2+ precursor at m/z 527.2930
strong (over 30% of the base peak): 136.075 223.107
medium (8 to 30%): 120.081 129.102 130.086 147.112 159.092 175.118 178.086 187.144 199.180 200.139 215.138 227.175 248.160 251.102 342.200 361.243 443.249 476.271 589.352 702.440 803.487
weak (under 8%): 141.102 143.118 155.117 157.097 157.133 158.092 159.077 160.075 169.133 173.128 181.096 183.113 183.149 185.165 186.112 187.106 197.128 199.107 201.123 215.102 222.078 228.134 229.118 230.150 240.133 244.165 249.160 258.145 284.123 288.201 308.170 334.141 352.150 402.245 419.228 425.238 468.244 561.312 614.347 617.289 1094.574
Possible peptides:
1. SYTLLDLTK	99%
Modifications: none | Elemental formula: C48H80N10O16 | Precursor error: -3.7 ppm | Order not fixed by the main ion series: S1-Y2
Peak identities: y1-18 = 129.102, y1-17 = 130.086, immonium Y = 136.075, y1 = 147.112, internal-TL-28 = 187.144, internal-TL-18 = 197.128, internal-LL-28 = 199.180, internal-LD-28 = 201.123, internal-TL = 215.138, a2 = 223.107, internal-LL = 227.175, internal-LD = 229.118, y2-18 = 230.150, y2 = 248.160, b2 = 251.102, b3-18 = 334.141, internal-LLD = 342.200, b3 = 352.150, y3 = 361.243, y7^2 = 402.245, internal-TLLD = 443.249, y4 = 476.271, y5 = 589.352, y6 = 702.440, y7 = 803.487

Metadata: The sample is from Mus musculus. The sample: material: male germ cells; fraction: fraction 4. The peptides result from digestion with trypsin. Instrument used: Q Exactive HF. Fragmentation used: HCD.